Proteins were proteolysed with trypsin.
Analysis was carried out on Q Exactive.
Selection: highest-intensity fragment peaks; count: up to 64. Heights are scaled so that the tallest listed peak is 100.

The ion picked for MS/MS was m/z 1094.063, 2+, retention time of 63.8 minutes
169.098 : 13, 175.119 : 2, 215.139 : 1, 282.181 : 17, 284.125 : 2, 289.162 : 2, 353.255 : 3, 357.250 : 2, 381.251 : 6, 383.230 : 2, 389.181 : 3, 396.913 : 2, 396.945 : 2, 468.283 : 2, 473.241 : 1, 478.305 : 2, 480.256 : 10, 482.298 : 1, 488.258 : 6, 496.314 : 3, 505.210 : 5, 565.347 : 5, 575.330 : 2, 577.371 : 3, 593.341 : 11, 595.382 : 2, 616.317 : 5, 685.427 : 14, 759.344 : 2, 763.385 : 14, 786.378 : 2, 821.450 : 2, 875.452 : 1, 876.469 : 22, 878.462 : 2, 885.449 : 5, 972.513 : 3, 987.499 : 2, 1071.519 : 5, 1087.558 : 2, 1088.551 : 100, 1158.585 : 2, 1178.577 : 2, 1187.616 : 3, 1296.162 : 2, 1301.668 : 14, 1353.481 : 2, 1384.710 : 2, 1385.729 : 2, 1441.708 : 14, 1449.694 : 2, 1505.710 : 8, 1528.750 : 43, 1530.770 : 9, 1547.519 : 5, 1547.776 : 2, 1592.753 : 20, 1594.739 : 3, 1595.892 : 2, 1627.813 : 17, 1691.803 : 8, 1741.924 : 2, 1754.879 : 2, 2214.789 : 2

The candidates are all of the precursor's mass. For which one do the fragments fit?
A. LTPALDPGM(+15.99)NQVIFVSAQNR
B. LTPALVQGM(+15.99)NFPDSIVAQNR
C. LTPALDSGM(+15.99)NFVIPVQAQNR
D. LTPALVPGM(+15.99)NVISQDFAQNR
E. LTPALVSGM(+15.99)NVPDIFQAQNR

Answer: E

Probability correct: 99%
Identified fragments: 175.12 [y1]; 289.16 [y2]; 488.26 [y4]; 616.32 [y5]; 763.39 [y6]; 876.47 [y7]; 1088.55 [y9]; 1187.62 [y10]; 1301.67 [y11]; 1505.71 [y13]; 1592.75 [y14]; 215.14 [b2]; 383.23 [b4]; 496.31 [b5]; 595.38 [b6]; 1071.52 [y9-NH3]; 1528.75 [y14-CH4SO]; 1627.81 [y15-CH4SO]; 478.31 [b5-H2O]; 577.37 [b6-H2O]; 169.10 [internal-PA]; 282.18 [internal-PAL]; 381.25 [internal-PALV]; 468.28 [internal-PALVS]; 473.24 [internal-PDIF]